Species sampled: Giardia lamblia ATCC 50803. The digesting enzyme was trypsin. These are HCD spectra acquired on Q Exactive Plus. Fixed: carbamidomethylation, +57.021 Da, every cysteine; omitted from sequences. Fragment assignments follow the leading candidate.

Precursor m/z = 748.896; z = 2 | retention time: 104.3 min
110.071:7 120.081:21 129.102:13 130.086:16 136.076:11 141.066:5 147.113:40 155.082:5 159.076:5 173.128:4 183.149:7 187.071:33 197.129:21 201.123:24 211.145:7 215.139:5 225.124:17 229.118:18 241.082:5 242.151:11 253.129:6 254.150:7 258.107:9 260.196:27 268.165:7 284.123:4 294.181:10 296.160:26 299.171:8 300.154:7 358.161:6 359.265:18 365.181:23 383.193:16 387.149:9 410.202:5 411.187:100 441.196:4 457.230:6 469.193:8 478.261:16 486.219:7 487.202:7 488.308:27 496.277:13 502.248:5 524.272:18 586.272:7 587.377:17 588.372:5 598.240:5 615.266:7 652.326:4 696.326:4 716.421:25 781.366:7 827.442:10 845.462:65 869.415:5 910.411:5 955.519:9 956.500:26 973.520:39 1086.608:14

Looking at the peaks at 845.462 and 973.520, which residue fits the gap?
A gap of 128.058 fits glutamine (Q), residue mass 128.059.

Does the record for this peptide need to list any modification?
Yes, this peptide carries cyclisation to pyroglutamate on the N-terminus.

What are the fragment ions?
147.113 y1 +K, 260.196 y2 +L, 359.265 y3 +V, 488.308 y4 +E, 587.377 y5 +V, 716.421 y6 +E, 845.462 y7 +E, 973.520 y8 +Q, 1086.608 y9 +L, 225.124 b2 +[Gln->pyro-Glu]-QI, 296.160 b3 +A, 411.187 b4 +D, 524.272 b5 +L, 652.326 b6 +Q, 781.366 b7 +E, 910.411 b8 +E, 129.102 y1-H2O, 130.086 y1-NH3, 956.500 y8-NH3, 478.261 y8-H2O++, 197.129 a2, 268.165 a3, 383.193 a4, 496.277 a5, 159.076 AD-CO internal, 187.071 AD internal, 201.123 DL-CO internal, 229.118 DL internal, 242.151 LQ internal, 258.107 QE internal, 300.154 IAD internal, 358.161 EEV internal, 387.149 QEE internal, 457.230 EVEV internal, 486.219 DLQE internal, 487.202 EEVE internal

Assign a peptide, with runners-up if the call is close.
[Gln->pyro-Glu]-QIADLQEEVEVLK
Probability correct: 0.99
Other contenders: nothing close

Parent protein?
Axoneme-associated protein GASP-180 (GL50803_0061565, A0A644EY22, Giardia intestinalis), residues 1470 to 1482; it is shared, with other genes numbering 1.

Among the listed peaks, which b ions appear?
b2, b3, b4, b5, b6, b7 and b8.

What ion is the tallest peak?
Assignment for m/z 411.187: b4, i.e. the first 4 residues (QIAD), charge 1+.

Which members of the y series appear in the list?
y1, y2, y3, y4, y5, y6, y7, y8 and y9.